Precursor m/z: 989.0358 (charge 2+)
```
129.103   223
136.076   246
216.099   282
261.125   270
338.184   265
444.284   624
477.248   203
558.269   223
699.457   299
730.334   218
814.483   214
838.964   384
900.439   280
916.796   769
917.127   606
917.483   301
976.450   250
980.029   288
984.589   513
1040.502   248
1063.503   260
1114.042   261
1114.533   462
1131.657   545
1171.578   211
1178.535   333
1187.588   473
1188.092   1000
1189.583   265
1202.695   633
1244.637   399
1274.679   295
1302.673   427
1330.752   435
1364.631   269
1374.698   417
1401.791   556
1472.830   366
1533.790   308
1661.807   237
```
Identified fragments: {"444.284": "y4", "699.457": "y6", "814.483": "y7", "984.589": "y9", "1131.657": "y10", "1202.695": "y11", "1330.752": "y12", "1401.791": "y13", "1472.830": "y14", "838.964": "y16^2+", "1533.790": "b16", "129.103": "y1-H2O", "558.269": "b7-H2O", "976.450": "b11-NH3", "980.029": "parent-H2O^2+"}
Matches:
1) GSGVGFAAQAFGIDRVPTVK (confidence 0.99)
Mods: none
Elemental formula: C89H141N25O26
Theoretical neutral mass: 1976.0480 Da
Share of listed intensity explained: 39%
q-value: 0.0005
Peptide ends: one end was not made by the enzyme

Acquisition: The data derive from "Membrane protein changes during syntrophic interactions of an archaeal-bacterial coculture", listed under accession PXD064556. Organisms in this study: Nitratidesulfovibrio vulgaris str. Hildenborough and Methanococcus maripaludis S2. Stationary-phase cells pelleted, washed, sonicated in Tris; 100 µg protein reduced, alkylated and trypsin-digested by protein aggregation capture; peptides analysed by EASY nanoLC1000 with Orbitrap Exploris 480 MS/MS, label-free. Sample details: material: whole cells; medium: CCMA medium, anaerobic, 37 °C; time: stationary phase. Cleaved with trypsin. How were the spectra acquired? On Orbitrap Exploris 480, using HCD.